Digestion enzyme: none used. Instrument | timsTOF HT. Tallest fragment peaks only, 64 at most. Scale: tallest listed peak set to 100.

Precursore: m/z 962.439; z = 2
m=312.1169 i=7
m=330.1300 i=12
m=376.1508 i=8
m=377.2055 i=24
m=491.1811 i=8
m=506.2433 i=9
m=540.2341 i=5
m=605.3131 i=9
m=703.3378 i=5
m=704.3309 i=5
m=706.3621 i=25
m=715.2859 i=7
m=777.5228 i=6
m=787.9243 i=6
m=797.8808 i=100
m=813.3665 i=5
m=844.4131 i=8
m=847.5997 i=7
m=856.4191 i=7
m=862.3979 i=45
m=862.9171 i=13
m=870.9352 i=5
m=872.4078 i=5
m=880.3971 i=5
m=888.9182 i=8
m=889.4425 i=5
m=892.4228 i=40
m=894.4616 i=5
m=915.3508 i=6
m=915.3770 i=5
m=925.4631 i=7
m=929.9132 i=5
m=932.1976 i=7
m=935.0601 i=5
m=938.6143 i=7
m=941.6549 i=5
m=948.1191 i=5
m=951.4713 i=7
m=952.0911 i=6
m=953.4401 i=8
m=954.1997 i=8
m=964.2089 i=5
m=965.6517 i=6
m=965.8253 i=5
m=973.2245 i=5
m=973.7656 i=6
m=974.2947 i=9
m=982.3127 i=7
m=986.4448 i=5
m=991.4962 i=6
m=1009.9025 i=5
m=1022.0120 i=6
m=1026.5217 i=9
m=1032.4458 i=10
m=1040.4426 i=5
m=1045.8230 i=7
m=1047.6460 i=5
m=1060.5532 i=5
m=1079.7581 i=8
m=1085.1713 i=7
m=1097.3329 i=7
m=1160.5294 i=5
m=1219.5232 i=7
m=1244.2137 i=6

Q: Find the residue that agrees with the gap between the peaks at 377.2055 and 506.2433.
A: The gap comes to 129.0378. The residue that fits is glutamate (E), residue mass 129.0426.

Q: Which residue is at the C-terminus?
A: E, that is, glutamate.

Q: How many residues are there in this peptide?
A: Number of residues: 17.

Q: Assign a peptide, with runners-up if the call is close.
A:
  EAEPYDDIVGETVEKTE (confident)

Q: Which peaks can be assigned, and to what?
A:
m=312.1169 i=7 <b3-H2O+>
m=330.1300 i=12 <b3+>
m=376.1508 i=8 <internal PYD>
m=377.2055 i=24 <y3+>
m=491.1811 i=8 <internal PYDD>
m=506.2433 i=9 <y4+>
m=540.2341 i=5 <?>
m=605.3131 i=9 <y5+>
m=703.3378 i=5 <?>
m=704.3309 i=5 <?>
m=706.3621 i=25 <y6+>
m=715.2859 i=7 <?>
m=777.5228 i=6 <?>
m=787.9243 i=6 <?>
m=797.8808 i=100 <y14++>
m=813.3665 i=5 <?>
m=844.4131 i=8 <?>
m=847.5997 i=7 <?>
m=856.4191 i=7 <?>
m=862.3979 i=45 <y15++>
m=862.9171 i=13 <?>
m=870.9352 i=5 <?>
m=872.4078 i=5 <?>
m=880.3971 i=5 <b16-NH3++>
m=888.9182 i=8 <b16++>
m=889.4425 i=5 <?>
m=892.4228 i=40 <y8+>
m=894.4616 i=5 <?>
m=915.3508 i=6 <?>
m=915.3770 i=5 <b8-H2O+>
m=925.4631 i=7 <?>
m=929.9132 i=5 <?>
m=932.1976 i=7 <?>
m=935.0601 i=5 <?>
m=938.6143 i=7 <?>
m=941.6549 i=5 <?>
m=948.1191 i=5 <?>
m=951.4713 i=7 <?>
m=952.0911 i=6 <?>
m=953.4401 i=8 <p-H2O++>
m=954.1997 i=8 <?>
m=964.2089 i=5 <?>
m=965.6517 i=6 <?>
m=965.8253 i=5 <?>
m=973.2245 i=5 <?>
m=973.7656 i=6 <?>
m=974.2947 i=9 <?>
m=982.3127 i=7 <?>
m=986.4448 i=5 <?>
m=991.4962 i=6 <y9+>
m=1009.9025 i=5 <?>
m=1022.0120 i=6 <?>
m=1026.5217 i=9 <?>
m=1032.4458 i=10 <b9+>
m=1040.4426 i=5 <?>
m=1045.8230 i=7 <?>
m=1047.6460 i=5 <?>
m=1060.5532 i=5 <?>
m=1079.7581 i=8 <?>
m=1085.1713 i=7 <?>
m=1097.3329 i=7 <?>
m=1160.5294 i=5 <?>
m=1219.5232 i=7 <?>
m=1244.2137 i=6 <?>

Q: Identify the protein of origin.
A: Microtubule-associated protein 4 (Map4, P27546), residues 30 to 46.

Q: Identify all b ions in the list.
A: b3, b9 and b16.